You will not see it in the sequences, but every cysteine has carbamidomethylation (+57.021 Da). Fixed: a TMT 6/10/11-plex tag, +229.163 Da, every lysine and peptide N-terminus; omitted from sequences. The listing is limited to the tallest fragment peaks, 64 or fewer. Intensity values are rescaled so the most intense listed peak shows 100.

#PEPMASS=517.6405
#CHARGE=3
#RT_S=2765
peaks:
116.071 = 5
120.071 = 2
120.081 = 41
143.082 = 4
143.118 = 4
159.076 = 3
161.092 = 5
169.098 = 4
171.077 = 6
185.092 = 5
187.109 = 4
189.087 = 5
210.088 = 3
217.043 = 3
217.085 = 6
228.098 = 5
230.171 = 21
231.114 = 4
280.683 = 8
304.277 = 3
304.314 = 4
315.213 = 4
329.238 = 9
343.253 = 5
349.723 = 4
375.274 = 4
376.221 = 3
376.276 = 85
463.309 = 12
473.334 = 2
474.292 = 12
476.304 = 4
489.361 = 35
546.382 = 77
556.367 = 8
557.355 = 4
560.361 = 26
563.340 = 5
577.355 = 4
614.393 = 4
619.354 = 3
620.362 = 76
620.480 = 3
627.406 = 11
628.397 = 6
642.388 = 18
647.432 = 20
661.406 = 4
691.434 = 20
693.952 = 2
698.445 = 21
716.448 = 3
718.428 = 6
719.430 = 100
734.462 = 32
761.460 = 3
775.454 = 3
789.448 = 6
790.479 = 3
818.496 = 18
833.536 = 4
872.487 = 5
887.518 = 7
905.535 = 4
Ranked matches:
* LMPAFTTPSK - very strong, 99%
Molecular formula: C66[13C]8H121N13[15N]2O18S
Calculated mass: 1549.8944 Da
Mass error: +3.4 ppm
Share of listed intensity explained: 30%
Cleavages seen: 8 of 9
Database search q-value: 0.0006
Organism: Rattus norvegicus
Stretches of unproven order: P3-A4
Labelled peaks:
y1: 376.276
y2: 463.309
y3: 560.361
y3^2: 280.683
y4: 661.406
b1: 343.253
b2: 474.292
b4: 642.388
b5: 789.448
b6-H2O: 872.487
a4: 614.393
a5: 761.460
F immonium: 120.081
cleaved tag: 230.171
Likely interfering peptide: VFSGVVSTGLK [z=3] - b2 476.304, y2 489.361, y3 546.382, b3 563.340, b4 620.362, y4 647.432, b5 719.430, y5 734.462, b6 818.496

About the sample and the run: The sample is from Rattus norvegicus. Recorded for this sample: material: adenohypophysis; multiplexed conditions: negative control and GnRH (gonadorelin) treated. For digestion, trypsin was used. Run on Q Exactive HF, fragmented with HCD.